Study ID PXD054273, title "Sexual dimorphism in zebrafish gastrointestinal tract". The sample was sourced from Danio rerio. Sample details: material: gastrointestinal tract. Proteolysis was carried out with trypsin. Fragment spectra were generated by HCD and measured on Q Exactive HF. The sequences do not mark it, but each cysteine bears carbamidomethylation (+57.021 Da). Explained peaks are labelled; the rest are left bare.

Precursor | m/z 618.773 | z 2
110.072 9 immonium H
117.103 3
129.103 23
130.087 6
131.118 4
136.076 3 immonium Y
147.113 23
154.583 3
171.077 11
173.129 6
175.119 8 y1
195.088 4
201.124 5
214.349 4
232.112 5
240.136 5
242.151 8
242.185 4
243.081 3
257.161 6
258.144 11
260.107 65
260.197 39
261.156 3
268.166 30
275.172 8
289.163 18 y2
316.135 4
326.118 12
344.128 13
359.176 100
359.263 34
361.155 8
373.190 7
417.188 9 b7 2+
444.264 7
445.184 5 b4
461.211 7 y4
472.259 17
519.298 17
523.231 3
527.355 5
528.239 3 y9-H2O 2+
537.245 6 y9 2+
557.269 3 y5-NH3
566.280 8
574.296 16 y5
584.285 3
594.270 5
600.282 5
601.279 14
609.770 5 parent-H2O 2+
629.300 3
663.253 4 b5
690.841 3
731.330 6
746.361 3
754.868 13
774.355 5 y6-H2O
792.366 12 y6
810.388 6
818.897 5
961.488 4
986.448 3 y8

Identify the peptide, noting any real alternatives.
YSGHW[Dioxidation]LGDNR
Reliability: strong, 90%

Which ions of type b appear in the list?
b4, b5 and b7.

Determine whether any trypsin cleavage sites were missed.
No, none.

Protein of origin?
Lysosomal alpha-glucosidase isoform X1 (gaa2, A0A8M3AXU8), residues 641 to 650.

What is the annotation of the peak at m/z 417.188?
m/z 417.188 is identified as b7 2+, representing the first 7 residues (YSGHWLG), charge 2+.